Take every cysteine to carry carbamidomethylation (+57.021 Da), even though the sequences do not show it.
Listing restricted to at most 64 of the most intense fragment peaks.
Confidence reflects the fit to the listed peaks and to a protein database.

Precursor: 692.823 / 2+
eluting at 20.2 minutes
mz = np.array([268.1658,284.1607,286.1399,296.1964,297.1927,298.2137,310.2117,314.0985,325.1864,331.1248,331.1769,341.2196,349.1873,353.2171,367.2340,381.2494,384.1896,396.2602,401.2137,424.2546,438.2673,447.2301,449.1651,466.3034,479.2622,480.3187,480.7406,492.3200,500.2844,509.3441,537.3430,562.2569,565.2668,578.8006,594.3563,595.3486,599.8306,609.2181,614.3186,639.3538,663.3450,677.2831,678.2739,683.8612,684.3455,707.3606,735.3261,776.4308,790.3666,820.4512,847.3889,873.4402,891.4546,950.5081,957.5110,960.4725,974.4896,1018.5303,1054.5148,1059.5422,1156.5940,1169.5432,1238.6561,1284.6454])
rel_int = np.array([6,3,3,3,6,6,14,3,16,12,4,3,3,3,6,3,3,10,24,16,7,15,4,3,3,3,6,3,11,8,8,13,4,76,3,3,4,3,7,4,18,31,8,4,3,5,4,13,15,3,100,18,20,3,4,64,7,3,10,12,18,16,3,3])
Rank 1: TNDYDLYVPER, firm
Mods: none; Elemental formula: C61H89N15O22; Theoretical neutral mass: 1383.6307 Da; Bonds covered: 7 of 10; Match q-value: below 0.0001; Precursor neutral mass: 1383.631 Da
Peak assignments:
  314.0985 b3-17
  331.1248 b3
  384.1896 y3-17
  401.2137 y3
  500.2844 y4
  609.2181 b5
  663.3450 y5
  776.4308 y6
  873.4402 y7-18
  891.4546 y7
  1054.5148 y8
  1169.5432 y9
Likely co-fragmented peptide: VGAPVIGLNDSGGAR [z=2] - b4 325.1864, b5 424.2546, y5 447.2301, y6 562.2569, b7 594.3563

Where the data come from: Cleavage enzyme: trypsin. Fragmentation: HCD; instrument: Orbitrap Exploris 480.